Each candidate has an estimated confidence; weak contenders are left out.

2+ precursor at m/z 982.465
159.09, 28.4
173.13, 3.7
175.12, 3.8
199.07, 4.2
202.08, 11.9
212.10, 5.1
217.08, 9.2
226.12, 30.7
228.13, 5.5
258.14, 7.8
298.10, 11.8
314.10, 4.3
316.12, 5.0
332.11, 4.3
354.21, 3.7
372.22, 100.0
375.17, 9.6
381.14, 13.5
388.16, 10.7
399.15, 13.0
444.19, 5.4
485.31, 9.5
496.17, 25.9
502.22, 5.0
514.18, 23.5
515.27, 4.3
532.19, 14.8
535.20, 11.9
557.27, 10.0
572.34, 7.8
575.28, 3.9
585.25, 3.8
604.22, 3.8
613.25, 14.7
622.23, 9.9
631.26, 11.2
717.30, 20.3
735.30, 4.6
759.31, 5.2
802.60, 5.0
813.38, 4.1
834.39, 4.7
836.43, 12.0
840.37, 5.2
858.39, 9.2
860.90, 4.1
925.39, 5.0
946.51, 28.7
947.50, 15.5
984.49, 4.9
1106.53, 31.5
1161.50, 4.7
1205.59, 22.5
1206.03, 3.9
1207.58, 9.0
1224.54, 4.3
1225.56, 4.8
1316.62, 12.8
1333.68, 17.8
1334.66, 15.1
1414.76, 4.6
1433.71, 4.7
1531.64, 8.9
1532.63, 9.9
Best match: EADTDVQVC[Carbamidomethyl]PNYSIPQK (strong)
Mods: carbamidomethylation on C9; Formula: C83H130N22O31S; Bonds covered: 9 of 16; Protein: tRNA (guanine(27)-N(2))-dimethyltransferase (TRMT1L, Q7Z2T5)
Fragment annotation: {"internal DT-H2O": 199.07, "internal PN": 212.10, "internal DT": 217.08, "internal PQ": 226.12, "internal VQ": 228.13, "y_2-NH3": 258.14, "b_3-H2O": 298.10, "internal DTD-H2O": 314.10, "b_3": 316.12, "internal DTD": 332.11, "y_3-H2O": 354.21, "y_3": 372.22, "internal PNY": 375.17, "internal QVC[Carbamidomethyl]": 388.16, "b_4-H2O": 399.15, "y_4": 485.31, "b_5-H2O": 514.18, "b_5": 532.19, "internal C[Carbamidomethyl]PNY": 535.20, "y_5": 572.34, "internal PNYSI": 575.28, "b_6-H2O": 613.25, "b_6": 631.26, "b_7": 759.31, "b_8-H2O": 840.37, "b_8": 858.39, "y_8": 946.51, "y_9": 1106.53, "y_10": 1205.59, "y_11-NH3": 1316.62, "y_11": 1333.68}

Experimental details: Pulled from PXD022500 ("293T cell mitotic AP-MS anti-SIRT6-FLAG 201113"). The biological source of the sample is Homo sapiens. Recorded for this sample: strain: HEK293T; material: cells; treatment: paclitaxel (mitotic arrest); time: mitosis; medium: DMEM with 10% fetal bovine serum; extract: anti-FLAG immunoprecipitation, in-gel digest. The protease used was trypsin. Acquisition details: instrument Q Exactive HF, fragmentation HCD.